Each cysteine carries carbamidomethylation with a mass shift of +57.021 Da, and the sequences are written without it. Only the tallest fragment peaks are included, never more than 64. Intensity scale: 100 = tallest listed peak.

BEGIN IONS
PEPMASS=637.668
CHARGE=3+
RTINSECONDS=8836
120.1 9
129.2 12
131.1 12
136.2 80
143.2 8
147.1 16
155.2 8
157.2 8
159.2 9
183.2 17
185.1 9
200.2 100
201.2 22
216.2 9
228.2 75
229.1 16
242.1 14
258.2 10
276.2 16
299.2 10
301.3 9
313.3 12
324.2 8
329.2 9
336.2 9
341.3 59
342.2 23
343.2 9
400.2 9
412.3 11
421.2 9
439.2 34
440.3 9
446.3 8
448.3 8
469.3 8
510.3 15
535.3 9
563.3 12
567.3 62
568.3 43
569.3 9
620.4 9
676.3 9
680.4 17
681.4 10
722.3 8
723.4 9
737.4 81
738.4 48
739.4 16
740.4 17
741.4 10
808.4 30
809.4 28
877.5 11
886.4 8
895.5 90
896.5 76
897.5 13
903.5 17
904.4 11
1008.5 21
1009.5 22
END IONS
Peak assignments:
  147.1 y1 +K
  276.2 y2 +E
  439.2 y3 +Y
  510.3 y4 +A
  567.3 y5 +G
  680.4 y6 +I
  737.4 y7 +G
  808.4 y8 +A
  895.5 y9 +S
  448.3 y9 2+
  1008.5 y10 +I
  228.2 b2 +NL
  341.3 b3 +I
  412.3 b4 +A
  469.3 b5 +G
  740.4 b8 +VN(deam)G
  903.5 b9 +Y
  258.2 y2-H2O
  877.5 y9-H2O
  324.2 b3-NH3
  723.4 b8-NH3
  200.2 a2
  313.3 a3
  136.2 immonium Y
  440.3 y3 iso1
  738.4 y7 iso1
  741.4 b8 iso1
  904.4 b9 iso1
Suggested sequence: NLIAGVN(deam)GYISAGIGAYEK
ID confidence: strong
Lower-ranked matches: none in contention
PTMs: deamidation on N7; Monoisotopic mass: 1909.9785 Da; Intensity explained: 63%; Cleavages seen: 15 of 18; From protein: Uncharacterized protein (SPN3US_0054, G5DEE7); Species: Salmonella phage

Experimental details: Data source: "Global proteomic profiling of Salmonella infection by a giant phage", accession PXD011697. The sample originates from Salmonella phage SPN3US. The sample: material: cells; medium: M9CA medium with glucose. Proteins were digested with trypsin. Instrument for these spectra: Orbitrap Fusion Lumos. The fragment scans are low resolution (about ±0.5 m/z).